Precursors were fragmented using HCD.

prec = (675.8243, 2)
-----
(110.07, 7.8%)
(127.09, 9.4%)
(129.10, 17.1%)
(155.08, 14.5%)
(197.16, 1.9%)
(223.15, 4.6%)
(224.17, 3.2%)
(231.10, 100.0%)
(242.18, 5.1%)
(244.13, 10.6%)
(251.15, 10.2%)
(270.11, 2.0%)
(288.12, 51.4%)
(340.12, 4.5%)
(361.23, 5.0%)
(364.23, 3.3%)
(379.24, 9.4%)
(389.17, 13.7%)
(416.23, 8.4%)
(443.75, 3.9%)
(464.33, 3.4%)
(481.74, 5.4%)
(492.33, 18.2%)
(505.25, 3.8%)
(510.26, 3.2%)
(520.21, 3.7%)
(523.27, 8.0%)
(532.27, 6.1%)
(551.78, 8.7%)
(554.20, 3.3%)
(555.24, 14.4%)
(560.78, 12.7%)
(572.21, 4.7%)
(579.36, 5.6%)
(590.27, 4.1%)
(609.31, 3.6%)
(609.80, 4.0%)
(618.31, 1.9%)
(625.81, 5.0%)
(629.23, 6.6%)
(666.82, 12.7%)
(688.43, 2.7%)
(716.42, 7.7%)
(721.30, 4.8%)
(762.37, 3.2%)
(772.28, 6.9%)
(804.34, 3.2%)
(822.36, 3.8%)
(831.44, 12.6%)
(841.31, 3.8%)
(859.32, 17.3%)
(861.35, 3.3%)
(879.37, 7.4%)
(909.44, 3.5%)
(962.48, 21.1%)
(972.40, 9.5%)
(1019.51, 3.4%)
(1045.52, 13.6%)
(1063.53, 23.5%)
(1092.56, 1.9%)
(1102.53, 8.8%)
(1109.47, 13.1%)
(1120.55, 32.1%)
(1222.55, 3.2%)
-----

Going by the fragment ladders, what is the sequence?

Neutral mass 1349.634 Da (precursor m/z 675.8243, 2+).

y series from the C-terminal end, starting value H2O + H+ (19.018):
y2 231.10: +212.08 = a gap consistent with D + P
y3 288.12: +57.02 = G
y4 389.17: +101.05 = T
y5 520.21: +131.04 = M
y7 772.28: +252.07 = a gap consistent with D + H
y8 859.32: +87.04 = S
y9 972.40: +113.08 = L/I
y10 1109.47: +137.07 = H
y11 1222.55: +113.08 = L/I
MH+ minus the last y ion: 128.09 = K

b series, read from the N-terminus, beginning at a proton (1.007):
b2 242.18: +241.17 = a gap consistent with K + L/I
b3 379.24: +137.06 = H
b4 492.33: +113.09 = L/I
b5 579.36: +87.03 = S
b6 716.42: +137.06 = H
b7 831.44: +115.02 = D
b8 962.48: +131.04 = M
b9 1063.53: +101.05 = T
b10 1120.55: +57.02 = G
Between the last b ion and the whole peptide (MH+ - H2O): 212.08 = a gap consistent with D + P

The steps fix KLHLSHDMTG{212.08}, where a mass stands for residues that they leave open. Read L as L or I.

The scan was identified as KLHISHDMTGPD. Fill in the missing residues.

PD weighs 212.080, for the gap of 212.08.
Total: 1349.640 Da calculated, 1349.634 Da from the precursor.

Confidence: confident
Marked peaks: 231.10 = y2 | 288.12 = y3 | 389.17 = y4 | 520.21 = y5 | 772.28 = y7 | 859.32 = y8 | 972.40 = y9 | 1109.47 = y10 | 555.24 = y10 2+ | 1222.55 = y11 | 242.18 = b2 | 379.24 = b3 | 492.33 = b4 | 579.36 = b5 | 716.42 = b6 | 831.44 = b7 | 416.23 = b7 2+ | 962.48 = b8 | 481.74 = b8 2+ | 1063.53 = b9 | 532.27 = b9 2+ | 1120.55 = b10 | 560.78 = b10 2+ | 609.31 = b11 2+ | 270.11 = y3-H2O | 841.31 = y8-H2O | 224.17 = b2-H2O | 361.23 = b3-H2O | 1045.52 = b9-H2O | 523.27 = b9-H2O 2+ | 1102.53 = b10-H2O | 551.78 = b10-H2O 2+ | 464.33 = a4 | 1092.56 = a10 | 666.82 = prec-H2O 2+ | 127.09 = internal-GP-CO | 155.08 = internal-GP | 223.15 = internal-LH-CO | 251.15 = internal-LH | 340.12 = internal-SHD | 364.23 = internal-LHI | 110.07 = imm(H) | 609.80 = b11 2+ iso1